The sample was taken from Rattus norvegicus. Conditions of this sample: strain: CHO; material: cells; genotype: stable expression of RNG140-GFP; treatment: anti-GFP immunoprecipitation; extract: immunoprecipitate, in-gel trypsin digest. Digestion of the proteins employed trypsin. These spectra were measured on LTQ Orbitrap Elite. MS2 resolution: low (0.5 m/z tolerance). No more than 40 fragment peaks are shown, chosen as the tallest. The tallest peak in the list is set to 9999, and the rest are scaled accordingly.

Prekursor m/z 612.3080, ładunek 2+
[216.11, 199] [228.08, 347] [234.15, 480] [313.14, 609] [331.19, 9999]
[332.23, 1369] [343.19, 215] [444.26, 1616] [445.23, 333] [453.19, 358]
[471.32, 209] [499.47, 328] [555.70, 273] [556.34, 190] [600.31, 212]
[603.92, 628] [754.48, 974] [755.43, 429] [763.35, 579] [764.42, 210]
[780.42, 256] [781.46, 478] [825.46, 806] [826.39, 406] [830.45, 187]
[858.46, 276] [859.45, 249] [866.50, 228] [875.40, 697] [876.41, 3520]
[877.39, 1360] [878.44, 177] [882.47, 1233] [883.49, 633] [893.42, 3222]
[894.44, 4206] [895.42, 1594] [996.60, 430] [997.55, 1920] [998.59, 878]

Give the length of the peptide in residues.
Peptide length = 12 residues.

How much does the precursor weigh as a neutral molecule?
Result 1222.601 Da; calc: (m/z − 1.00728) × 2.

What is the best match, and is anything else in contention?
GGLNGAM(+15.99)YLPSK
P(correct): 0.99

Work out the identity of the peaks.
216.11 y2-H2O
228.08 b3
234.15 y2
313.14 y3-H2O
331.19 y3
444.26 y4
445.23 y4 isotope
453.19 b6-NH3
600.31 b7-NH3
754.48 y6
755.43 y6 isotope
763.35 b8-NH3
764.42 b8-NH3 isotope
780.42 b8
825.46 y7
826.39 y7 isotope
875.40 b9-H2O
876.41 b9-NH3
877.39 b9-NH3 isotope
882.47 y8
883.49 y8 isotope
893.42 b9
996.60 y9

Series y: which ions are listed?
y2, y3, y4, y6, y7, y8 and y9.